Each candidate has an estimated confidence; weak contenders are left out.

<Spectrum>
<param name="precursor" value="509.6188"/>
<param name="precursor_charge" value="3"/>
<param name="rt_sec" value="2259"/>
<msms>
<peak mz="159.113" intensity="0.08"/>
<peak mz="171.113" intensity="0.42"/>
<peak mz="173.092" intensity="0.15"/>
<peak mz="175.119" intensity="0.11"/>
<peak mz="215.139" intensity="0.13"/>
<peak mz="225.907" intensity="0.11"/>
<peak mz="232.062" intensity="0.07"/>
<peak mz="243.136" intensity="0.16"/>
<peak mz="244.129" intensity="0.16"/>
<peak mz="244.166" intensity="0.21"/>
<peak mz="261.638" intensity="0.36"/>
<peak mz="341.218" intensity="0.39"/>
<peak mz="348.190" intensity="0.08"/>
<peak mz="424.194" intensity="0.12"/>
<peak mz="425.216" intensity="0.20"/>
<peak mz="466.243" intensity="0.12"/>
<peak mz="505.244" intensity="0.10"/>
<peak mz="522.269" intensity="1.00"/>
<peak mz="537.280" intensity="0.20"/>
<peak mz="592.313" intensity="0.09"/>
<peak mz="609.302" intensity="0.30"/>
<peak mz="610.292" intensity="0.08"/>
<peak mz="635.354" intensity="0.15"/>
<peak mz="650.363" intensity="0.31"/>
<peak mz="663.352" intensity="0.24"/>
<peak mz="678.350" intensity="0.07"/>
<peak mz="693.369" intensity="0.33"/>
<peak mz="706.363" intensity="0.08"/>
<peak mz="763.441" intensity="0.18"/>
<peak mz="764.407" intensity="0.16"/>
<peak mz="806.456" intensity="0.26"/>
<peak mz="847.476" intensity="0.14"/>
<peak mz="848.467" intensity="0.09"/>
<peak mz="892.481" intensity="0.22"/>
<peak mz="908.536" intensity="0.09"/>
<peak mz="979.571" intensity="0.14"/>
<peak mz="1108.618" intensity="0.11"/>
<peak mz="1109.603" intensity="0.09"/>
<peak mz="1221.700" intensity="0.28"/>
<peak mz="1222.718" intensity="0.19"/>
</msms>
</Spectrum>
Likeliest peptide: SQHALLLELPSYR
Reliability: 99%
Other possibilities: none
Molecular formula: C69H111N19O20
Calculated monoisotopic mass: 1525.8253 Da
Error: +6.1 ppm
Intensity explained: 35%
Cleavages seen: 8 of 12
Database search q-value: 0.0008
Precursor neutral mass: 1525.835 Da
Fragment matches:
175.119: y1
261.638: y4++
424.194: b4
425.216: y3
505.244: y4-NH3
522.269: y4
537.280: b5
635.354: y5
650.363: b6
763.441: b7

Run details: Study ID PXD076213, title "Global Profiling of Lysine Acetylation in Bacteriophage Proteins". The study profiles lysine acetylation across the proteome of the Acinetobacter baumannii phage vB_AbaM_DLP3. It compares purified phage particles with phage-infected host cells sampled 15 minutes after infection, and tests several protein solubilisation methods (urea, RapiGest, deoxycholate) to improve coverage. Protein cleavage by trypsin. Measured on Q Exactive HF (HCD).